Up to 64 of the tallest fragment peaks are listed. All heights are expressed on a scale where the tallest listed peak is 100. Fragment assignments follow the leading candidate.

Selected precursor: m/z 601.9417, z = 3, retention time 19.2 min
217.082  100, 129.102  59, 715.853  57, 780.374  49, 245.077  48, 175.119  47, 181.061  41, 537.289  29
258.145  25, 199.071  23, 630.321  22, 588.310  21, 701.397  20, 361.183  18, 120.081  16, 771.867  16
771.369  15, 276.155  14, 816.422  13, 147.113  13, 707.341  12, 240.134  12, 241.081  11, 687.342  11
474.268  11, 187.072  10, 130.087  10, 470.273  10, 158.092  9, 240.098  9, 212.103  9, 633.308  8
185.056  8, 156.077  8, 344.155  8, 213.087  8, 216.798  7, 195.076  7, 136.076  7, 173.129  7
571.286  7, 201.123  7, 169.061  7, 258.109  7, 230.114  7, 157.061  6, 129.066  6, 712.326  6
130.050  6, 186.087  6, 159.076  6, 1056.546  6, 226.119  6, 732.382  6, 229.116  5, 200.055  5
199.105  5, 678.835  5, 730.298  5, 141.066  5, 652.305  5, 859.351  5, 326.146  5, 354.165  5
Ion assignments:
y1-NH3	158.092
internal-EG-CO	159.076
internal-EG-H2O	169.061
y1	175.119
internal-EG	187.072
internal-DI-CO	201.123
a2	217.082
internal-DI	229.116
b2	245.077
y3-NH3	344.155
y3	361.183
y4	474.268
y9++	537.289
y5-NH3	571.286
y5	588.310
y11++	630.321
y12-NH3++	678.835
y12++	687.342
y6	701.397
y13-NH3++	707.341
y13++	715.853
y14-H2O++	771.369
y14-NH3++	771.867
y14++	780.374
y7	816.422
y9-NH3	1056.546
Best hit: DEEGNGETRDINLGER
Conf.: confident, 99%
Next best: none in contention
Modified residues: none; Formula: C70H114N24O32; Calculated mass: 1802.8031 Da; Share of listed intensity explained: 58%; Backbone bonds with an ion: 11 of 15; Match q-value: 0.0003

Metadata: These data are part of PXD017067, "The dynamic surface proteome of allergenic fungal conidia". The proteins were cleaved with trypsin. Analysis was carried out on Q Exactive.